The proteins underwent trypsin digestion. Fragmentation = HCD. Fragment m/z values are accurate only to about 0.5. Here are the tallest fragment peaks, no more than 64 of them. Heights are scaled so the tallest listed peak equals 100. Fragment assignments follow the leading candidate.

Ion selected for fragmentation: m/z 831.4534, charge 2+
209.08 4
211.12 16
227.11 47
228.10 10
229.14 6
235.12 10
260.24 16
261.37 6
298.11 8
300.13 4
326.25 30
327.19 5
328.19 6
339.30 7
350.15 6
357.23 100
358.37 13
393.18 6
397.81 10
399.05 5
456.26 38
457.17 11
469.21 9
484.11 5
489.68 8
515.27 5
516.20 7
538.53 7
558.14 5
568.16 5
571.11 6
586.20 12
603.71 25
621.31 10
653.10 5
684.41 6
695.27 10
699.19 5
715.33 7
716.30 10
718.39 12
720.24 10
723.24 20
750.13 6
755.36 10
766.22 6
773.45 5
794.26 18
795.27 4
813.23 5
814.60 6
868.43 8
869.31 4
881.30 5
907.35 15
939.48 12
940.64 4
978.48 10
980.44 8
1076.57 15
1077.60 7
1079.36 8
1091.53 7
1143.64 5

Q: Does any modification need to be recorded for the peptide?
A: No, nothing to report.

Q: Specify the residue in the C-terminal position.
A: That is lysine (K).

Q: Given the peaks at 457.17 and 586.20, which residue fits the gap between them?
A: It works out to 129.03, which fits glutamate (E) (residue mass 129.04).

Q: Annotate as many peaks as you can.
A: y2 +LK 260.24; y3 +P 357.23; y4 +V 456.26; y6 +LD 684.41; y7 +A 755.36; y8 +L 868.43; y9 +A 939.48; y10 +H 1076.57; y13++ +VME 718.39; b2 +PE 227.11; b3 +V 326.25; b4 +M 457.17; b5 +E 586.20; b6 +H 723.24; b7 +A 794.26; b7++ 397.81; b8 +L 907.35; b9 +A 978.48; b10 +L 1091.53; b2-H2O 209.08; b5-H2O 568.16; a3 298.11; a5 558.14; a6 695.27; b11++ or y11++ 603.71; y3 13C 358.37; b7 13C 795.27; y8 13C 869.31; y9 13C 940.64; y10 13C 1077.60

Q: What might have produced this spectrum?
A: PEVMEHALALDVPLK
Confidence in the match: firm, 99%
Next best: none close

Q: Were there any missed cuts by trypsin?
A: No site was missed.

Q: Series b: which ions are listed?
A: b2, b3, b4, b5, b6, b7, b8, b9 and b10.